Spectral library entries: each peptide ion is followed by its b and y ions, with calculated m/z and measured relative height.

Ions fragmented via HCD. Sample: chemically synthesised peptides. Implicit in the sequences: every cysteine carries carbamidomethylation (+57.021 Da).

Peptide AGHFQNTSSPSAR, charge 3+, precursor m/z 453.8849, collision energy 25
175.119 / 5 (y1),
215.624 / 46 (y4^2),
246.156 / 4 (y2),
259.140 / 12 (y5^2),
266.125 / 8 (b3),
328.151 / 4 (b6^2),
333.188 / 12 (y3),
378.675 / 12 (b7^2),
413.193 / 20 (b4),
422.191 / 3 (b8^2),
430.241 / 100 (y4),
517.273 / 63 (y5),
541.252 / 11 (b5),
547.765 / 1 (y10^2),
604.305 / 56 (y6),
655.295 / 15 (b6),
705.353 / 4 (y7),
756.342 / 6 (b7),
843.374 / 3 (b8),
930.406 / 2 (b9)

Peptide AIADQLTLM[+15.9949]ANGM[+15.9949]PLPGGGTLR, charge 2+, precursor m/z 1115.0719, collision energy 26
175.119 / 6 (y1),
185.128 / 1 (b2),
288.203 / 1 (y2),
371.193 / 1 (b4),
446.272 / 4 (y4),
499.251 / 8 (b5),
503.294 / 4 (y5),
560.315 / 4 (y6),
612.335 / 8 (b6),
657.368 / 100 (y7),
713.383 / 9 (b7),
770.452 / 1 (y8),
826.467 / 7 (b8),
867.505 / 56 (y9),
929.979 / 2 (y18^2),
973.502 / 9 (b9),
1014.540 / 7 (y10),
1044.539 / 5 (b10),
1071.562 / 14 (y11),
1158.582 / 1 (b11),
1185.604 / 16 (y12),
1215.604 / 4 (b12),
1256.642 / 20 (y13),
1362.639 / 9 (b13),
1403.677 / 22 (y14),
1516.761 / 12 (y15),
1572.776 / 6 (b15),
1617.809 / 17 (y16),
1730.893 / 3 (y17)

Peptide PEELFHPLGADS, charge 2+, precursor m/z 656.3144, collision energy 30
106.050 / 7 (y1),
221.077 / 24 (y2),
227.103 / 69 (b2),
349.135 / 5 (y4),
356.145 / 45 (b3),
377.182 / 13 (b6^2),
425.708 / 3 (b7^2),
469.229 / 20 (b4),
482.250 / 13 (b8^2),
510.761 / 15 (b9^2),
546.280 / 18 (b10^2),
559.272 / 100 (y6),
603.793 / 56 (b11^2),
616.298 / 15 (b5),
696.331 / 16 (y7),
753.357 / 65 (b6),
843.400 / 24 (y8),
850.409 / 4 (b7),
956.484 / 21 (y9),
963.493 / 14 (b8),
1020.515 / 4 (b9),
1085.526 / 50 (y10),
1091.552 / 11 (b10),
1214.569 / 30 (y11)

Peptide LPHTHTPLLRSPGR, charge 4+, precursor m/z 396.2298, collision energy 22
211.144 / 6 (b2),
293.658 / 4 (b5^2),
299.187 / 15 (y8^3),
332.870 / 5 (y9^3),
343.209 / 2 (y6^2),
344.182 / 12 (b6^2),
399.751 / 4 (y7^2),
412.239 / 4 (y11^3),
448.277 / 82 (y8^2),
457.925 / 34 (y12^3),
469.933 / 1 (b13^3),
490.276 / 100 (y13^3),
498.801 / 9 (y9^2),
567.331 / 8 (y10^2),
586.310 / 5 (b5),
617.854 / 19 (y11^2)

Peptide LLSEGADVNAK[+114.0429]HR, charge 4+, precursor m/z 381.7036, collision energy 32
175.119 / 43 (y1),
227.175 / 28 (b2),
277.662 / 4 (y3^2),
312.178 / 67 (y2),
313.180 / 30 (y4^2),
314.207 / 11 (b3),
361.188 / 2 (y9^3),
370.202 / 53 (y5^2),
419.736 / 30 (y6^2),
443.250 / 4 (b4),
477.249 / 39 (y7^2),
500.271 / 9 (b5),
512.768 / 7 (y8^2),
541.279 / 12 (y9^2),
554.316 / 56 (y3),
605.800 / 1 (y10^2),
625.353 / 73 (y4),
649.316 / 2 (y11^2),
739.396 / 100 (y5),
838.464 / 8 (y6),
953.491 / 7 (y7),
1081.550 / 2 (y9)

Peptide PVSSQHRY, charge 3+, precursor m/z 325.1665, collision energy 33
182.081 / 5 (y1),
197.128 / 18 (b2),
238.124 / 31 (y3^2),
338.182 / 53 (y2),
345.670 / 25 (y5^2),
389.186 / 28 (y6^2),
475.241 / 100 (y3),
603.300 / 41 (y4),
690.332 / 60 (y5),
777.364 / 94 (y6)

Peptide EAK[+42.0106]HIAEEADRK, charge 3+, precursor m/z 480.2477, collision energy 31
147.113 / 5 (y1),
152.111 / 19 (y2^2),
201.087 / 10 (b2),
209.624 / 2 (y3^2),
245.143 / 25 (y4^2),
303.214 / 36 (y2),
309.664 / 12 (y5^2),
311.171 / 2 (b5^2),
371.193 / 8 (b3),
374.185 / 9 (y6^2),
409.704 / 20 (y7^2),
418.241 / 35 (y3),
466.246 / 9 (y8^2),
489.278 / 100 (y4),
508.251 / 14 (b4),
534.775 / 46 (y9^2),
618.321 / 90 (y5),
619.828 / 24 (y10^2),
621.336 / 9 (b5),
646.815 / 8 (b11^2),
655.347 / 12 (y11^2),
692.373 / 3 (b6),
747.363 / 72 (y6),
818.400 / 48 (y7),
821.415 / 2 (b7),
931.484 / 13 (y8),
1068.543 / 1 (y9)

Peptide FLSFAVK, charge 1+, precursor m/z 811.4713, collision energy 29
147.113 / 15 (y1),
246.181 / 34 (y2),
261.160 / 22 (b2),
317.218 / 60 (y3),
348.192 / 23 (b3),
464.287 / 35 (y4),
551.319 / 68 (y5),
566.297 / 100 (b5),
665.366 / 43 (b6)